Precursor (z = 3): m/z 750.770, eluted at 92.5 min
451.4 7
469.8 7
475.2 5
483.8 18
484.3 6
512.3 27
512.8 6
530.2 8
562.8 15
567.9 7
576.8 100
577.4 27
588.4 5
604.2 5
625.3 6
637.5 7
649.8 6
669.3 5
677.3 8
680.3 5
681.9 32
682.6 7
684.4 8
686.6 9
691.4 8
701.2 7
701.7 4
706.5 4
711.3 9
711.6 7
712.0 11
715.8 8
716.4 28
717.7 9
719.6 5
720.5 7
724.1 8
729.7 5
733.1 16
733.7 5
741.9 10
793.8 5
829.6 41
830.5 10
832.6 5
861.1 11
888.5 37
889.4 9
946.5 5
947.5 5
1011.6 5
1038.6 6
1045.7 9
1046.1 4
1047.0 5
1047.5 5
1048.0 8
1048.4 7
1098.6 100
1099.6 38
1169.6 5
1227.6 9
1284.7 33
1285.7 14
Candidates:
1) [+304.2071]-VALQLHGEPLPGFVEALR 99%
Modifications: a TMTpro tag on the N-terminus
Elemental formula: C98[13C]7H169N25[15N]2O27
Calculated monoisotopic mass: 2249.2857 Da
Explained intensity: 62%
Backbone bonds with an ion: 11 of 17
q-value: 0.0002
From protein: Uroporphyrinogen-III synthase / response regulator (KY5_3114c, A0A291Q926)
Species: Streptomyces formicae
Neutral mass: 2249.288 Da
Fragment annotation: b2 at 475.2; b6^2 at 483.8; b7^2 or y14^3 at 512.3; b8^2 at 576.8; b3 at 588.4; b9^2 at 625.3; b10^2 at 681.9; y13^2 at 711.3; b4 at 716.4; b5 at 829.6; b5+i at 830.5; y8 at 888.5; y8+i at 889.4; b15^2 at 946.5; b17^2 at 1038.6; y10 at 1098.6; y10+i at 1099.6; y11 at 1227.6; y12 at 1284.7; y12+i at 1285.7

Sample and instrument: Species: Streptomyces formicae. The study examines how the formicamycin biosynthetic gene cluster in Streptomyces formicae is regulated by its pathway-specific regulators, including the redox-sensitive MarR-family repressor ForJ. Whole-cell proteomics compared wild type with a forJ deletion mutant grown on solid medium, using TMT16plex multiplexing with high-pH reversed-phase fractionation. Experimental condition: material: whole-cell biomass; medium: SFM agar; time: 5 days growth. The proteins underwent trypsin digestion. Acquisition details: instrument Orbitrap Eclipse, fragmentation CID. Fragments were measured at unit resolution, so match them within 0.5 m/z.